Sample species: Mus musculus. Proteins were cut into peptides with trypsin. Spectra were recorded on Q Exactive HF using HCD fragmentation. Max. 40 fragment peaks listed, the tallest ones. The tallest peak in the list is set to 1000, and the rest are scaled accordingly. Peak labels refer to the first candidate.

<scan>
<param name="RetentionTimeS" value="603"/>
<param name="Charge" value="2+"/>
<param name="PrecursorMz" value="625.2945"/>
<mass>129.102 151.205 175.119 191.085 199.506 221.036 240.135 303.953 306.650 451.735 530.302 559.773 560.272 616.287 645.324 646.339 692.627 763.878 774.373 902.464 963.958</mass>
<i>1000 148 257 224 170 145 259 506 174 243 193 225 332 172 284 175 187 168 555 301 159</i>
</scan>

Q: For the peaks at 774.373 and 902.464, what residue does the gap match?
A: The residue mass of lysine (K) is 128.095, which matches the gap of 128.091.

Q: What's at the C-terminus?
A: Arginine, i.e. R.

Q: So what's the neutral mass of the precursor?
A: 1248.574 Da, obtained as 2 × (m/z − 1.00728).

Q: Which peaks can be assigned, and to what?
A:
ion	m/z
y1	175.119
y4	530.302
y5	645.324
y6	774.373
y7	902.464
y7^2	451.735
y9^2	559.773
a2	191.085
prec-18^2	616.287

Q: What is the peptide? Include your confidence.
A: MSEKEDQVQR
Chance of being right: 99%